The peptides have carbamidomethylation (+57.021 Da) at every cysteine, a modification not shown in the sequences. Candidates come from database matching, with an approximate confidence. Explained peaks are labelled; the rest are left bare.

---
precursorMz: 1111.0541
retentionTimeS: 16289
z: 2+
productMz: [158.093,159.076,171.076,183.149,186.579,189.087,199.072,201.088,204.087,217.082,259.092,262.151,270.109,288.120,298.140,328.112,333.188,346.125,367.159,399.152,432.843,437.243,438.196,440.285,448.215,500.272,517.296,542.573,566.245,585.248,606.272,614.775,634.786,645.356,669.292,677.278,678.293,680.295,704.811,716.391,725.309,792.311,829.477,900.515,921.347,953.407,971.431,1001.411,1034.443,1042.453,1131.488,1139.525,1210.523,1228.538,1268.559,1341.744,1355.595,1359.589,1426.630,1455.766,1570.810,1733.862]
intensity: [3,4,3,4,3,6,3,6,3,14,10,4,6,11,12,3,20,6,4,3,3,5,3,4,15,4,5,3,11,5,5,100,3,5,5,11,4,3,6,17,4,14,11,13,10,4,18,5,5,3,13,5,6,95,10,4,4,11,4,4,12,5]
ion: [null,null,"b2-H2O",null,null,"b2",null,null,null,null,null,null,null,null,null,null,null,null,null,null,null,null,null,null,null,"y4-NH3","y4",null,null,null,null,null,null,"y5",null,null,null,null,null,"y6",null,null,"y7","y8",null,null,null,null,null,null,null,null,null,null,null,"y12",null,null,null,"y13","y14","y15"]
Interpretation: TSIDAYDNLDNVALAQQLEK 90%
Mass error: +1.2 ppm
From protein: Clathrin heavy chain (TRIADDRAFT_51044, B3SAN9)
Protein positions: 1484-1503
Likely interfering peptide: LGLGVDDDDAPAESAEASEEMPPLEDNDDASR, 3+, precursor 1110.81. Ions: y2 262.151, y3 333.188, b5 440.285, y4 448.215, y7 792.311, b10 971.431, y9 1034.443, y10 1131.488, b12 1139.525, y11 1228.538, b13 1268.559, b14 1355.595, y12 1359.589, b15 1426.630

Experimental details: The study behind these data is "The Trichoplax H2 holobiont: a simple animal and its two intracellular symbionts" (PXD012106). Sample source (organism): Trichoplax sp. H2. Conditions of this sample: material: whole animals. Digestion: trypsin. Recorded with HCD fragmentation (instrument: Q Exactive).